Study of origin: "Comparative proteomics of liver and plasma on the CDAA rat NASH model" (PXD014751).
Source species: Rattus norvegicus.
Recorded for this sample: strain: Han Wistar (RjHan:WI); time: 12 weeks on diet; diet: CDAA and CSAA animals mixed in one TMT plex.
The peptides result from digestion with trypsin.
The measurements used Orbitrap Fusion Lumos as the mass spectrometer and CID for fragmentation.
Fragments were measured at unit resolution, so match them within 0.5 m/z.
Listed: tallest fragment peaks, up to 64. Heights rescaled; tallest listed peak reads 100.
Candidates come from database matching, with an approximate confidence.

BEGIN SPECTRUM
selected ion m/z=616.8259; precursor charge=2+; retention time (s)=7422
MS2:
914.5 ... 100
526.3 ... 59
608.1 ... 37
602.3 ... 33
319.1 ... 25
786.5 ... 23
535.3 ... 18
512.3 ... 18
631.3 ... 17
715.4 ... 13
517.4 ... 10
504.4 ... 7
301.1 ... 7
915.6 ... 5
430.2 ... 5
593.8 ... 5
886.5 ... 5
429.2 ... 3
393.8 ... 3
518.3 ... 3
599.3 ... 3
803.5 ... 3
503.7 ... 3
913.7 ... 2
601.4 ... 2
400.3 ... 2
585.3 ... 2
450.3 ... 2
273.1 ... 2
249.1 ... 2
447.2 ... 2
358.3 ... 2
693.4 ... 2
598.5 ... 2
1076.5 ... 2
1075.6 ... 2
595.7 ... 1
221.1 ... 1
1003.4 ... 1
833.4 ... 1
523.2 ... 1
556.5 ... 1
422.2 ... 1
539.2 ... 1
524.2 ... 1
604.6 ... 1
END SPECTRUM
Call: [+229.1629]-GISDLAQHY, probability 99%
Modified residues: a TMT 6/10/11-plex tag on the N-terminus
Formula: C52[13C]4H86N13[15N]O17
Theoretical neutral mass: 1231.6400 Da
Explained intensity: 78%
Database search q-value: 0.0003
Source protein: T-complex protein 1 subunit gamma (Cct3, Q6P502)
Location: 295-303
Species: Rattus norvegicus
Observed mass: 1231.637 Da
Specificity: one end was not made by the enzyme
Peak labels: 301.1 y(2)-H2O, 319.1 y(2), 400.3 b(2), 429.2 y(3)-H2O, 430.2 y(3)-NH3, 447.2 y(3), 517.4 b(8)-H2O++, 526.3 b(8)++, 602.3 b(4), 608.1 precursor-H2O++, 631.3 y(5), 715.4 b(5), 786.5 b(6), 886.5 a(7), 914.5 b(7), 915.6 b(7) isotope